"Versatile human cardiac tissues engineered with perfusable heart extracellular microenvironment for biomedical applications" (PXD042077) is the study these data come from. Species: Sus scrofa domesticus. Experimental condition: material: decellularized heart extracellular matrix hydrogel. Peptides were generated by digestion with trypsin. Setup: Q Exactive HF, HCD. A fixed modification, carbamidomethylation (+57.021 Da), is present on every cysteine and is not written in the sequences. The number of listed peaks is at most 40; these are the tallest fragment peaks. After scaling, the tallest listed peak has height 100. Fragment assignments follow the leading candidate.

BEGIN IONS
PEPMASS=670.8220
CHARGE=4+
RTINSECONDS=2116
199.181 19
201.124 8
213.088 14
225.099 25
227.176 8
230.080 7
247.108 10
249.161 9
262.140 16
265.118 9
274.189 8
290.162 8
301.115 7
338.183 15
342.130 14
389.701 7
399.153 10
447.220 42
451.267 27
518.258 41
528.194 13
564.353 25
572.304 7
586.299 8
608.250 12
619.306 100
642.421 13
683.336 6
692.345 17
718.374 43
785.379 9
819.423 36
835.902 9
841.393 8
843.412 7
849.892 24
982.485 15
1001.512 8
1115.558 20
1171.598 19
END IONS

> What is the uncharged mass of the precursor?
First m/z − 1.00728, then × 4: 2679.259 Da.

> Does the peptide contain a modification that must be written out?
None.

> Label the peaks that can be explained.
262.140,y2
447.220,y4
518.258,y5
619.306,y6
718.374,y7
819.423,y8
982.485,y9
225.099,b2
338.183,b3
451.267,b4
564.353,b5
1171.598,b10
586.299,b10(2+)
692.345,b12(2+)
785.379,b14(2+)
849.892,b15(2+)
683.336,b12-18(2+)
199.181,int. LI-28
201.124,int. SL
213.088,int. PD
227.176,int. LI
247.108,int. YT-18
265.118,int. YT
301.115,int. GQD
342.130,int. PDE
399.153,int. PDEG
528.194,int. PDEGE

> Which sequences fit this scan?
HSLIIKDCGFPDEGEYTVTAGQDK (prob. 99%)

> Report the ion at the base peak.
Peak at m/z 619.306, assigned y6: the last 6 residues (TAGQDK), charge 1+.

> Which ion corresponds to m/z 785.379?
The ion b14(2+) accounts for m/z 785.379: the first 14 residues (HSLIIKDCGFPDEG), charge 2+.

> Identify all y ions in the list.
y2, y4, y5, y6, y7, y8 and y9.